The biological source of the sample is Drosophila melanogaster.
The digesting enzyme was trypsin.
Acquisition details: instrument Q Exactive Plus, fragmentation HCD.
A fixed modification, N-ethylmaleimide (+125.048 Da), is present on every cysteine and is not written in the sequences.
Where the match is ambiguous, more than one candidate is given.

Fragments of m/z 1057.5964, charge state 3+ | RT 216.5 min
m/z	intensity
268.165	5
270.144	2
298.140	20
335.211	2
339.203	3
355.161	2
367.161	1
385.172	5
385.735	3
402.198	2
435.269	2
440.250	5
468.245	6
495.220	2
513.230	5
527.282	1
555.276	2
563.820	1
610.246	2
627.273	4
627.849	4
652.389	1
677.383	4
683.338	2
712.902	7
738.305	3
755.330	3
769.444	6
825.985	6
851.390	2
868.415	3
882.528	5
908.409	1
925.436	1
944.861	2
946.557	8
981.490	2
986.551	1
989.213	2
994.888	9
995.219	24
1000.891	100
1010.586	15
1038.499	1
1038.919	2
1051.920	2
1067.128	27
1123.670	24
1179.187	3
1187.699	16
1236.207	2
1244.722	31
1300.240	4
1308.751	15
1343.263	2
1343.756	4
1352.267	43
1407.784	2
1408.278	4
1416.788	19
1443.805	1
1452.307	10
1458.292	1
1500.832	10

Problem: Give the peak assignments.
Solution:
* 268.165 = b3
* 298.140 = PAE internal
* 335.211 = y5²⁺
* 339.203 = b4
* 385.172 = PAES internal
* 385.735 = y6²⁺
* 435.269 = y7²⁺
* 440.250 = a5
* 468.245 = b5
* 513.230 = PAESQ internal
* 527.282 = a6
* 555.276 = b6
* 563.820 = y9²⁺
* 627.273 = PAESQN internal
* 627.849 = y10²⁺
* 652.389 = y5-NH3
* 677.383 = y11²⁺
* 683.338 = b7
* 712.902 = y12²⁺
* 769.444 = y13²⁺
* 825.985 = y14²⁺
* 882.528 = y15²⁺
* 908.409 = b9-NH3
* 925.436 = b9
* 946.557 = y16²⁺
* 1000.891 = y26³⁺
* 1010.586 = y17²⁺
* 1051.920 = precursor-NH3³⁺
* 1067.128 = y18²⁺
* 1123.670 = y19²⁺
* 1179.187 = y20-NH3²⁺
* 1187.699 = y20²⁺
* 1236.207 = y21-NH3²⁺
* 1244.722 = y21²⁺
* 1300.240 = y22-NH3²⁺
* 1308.751 = y22²⁺
* 1343.263 = y23-H2O²⁺
* 1343.756 = y23-NH3²⁺
* 1352.267 = y23²⁺
* 1408.278 = y24-NH3²⁺
* 1416.788 = y24²⁺
* 1443.805 = y25-NH3²⁺
* 1452.307 = y25²⁺
* 1500.832 = y26²⁺

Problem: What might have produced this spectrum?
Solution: GLPAESQNQLLQQILLAVQQEVTPQLRR 0.99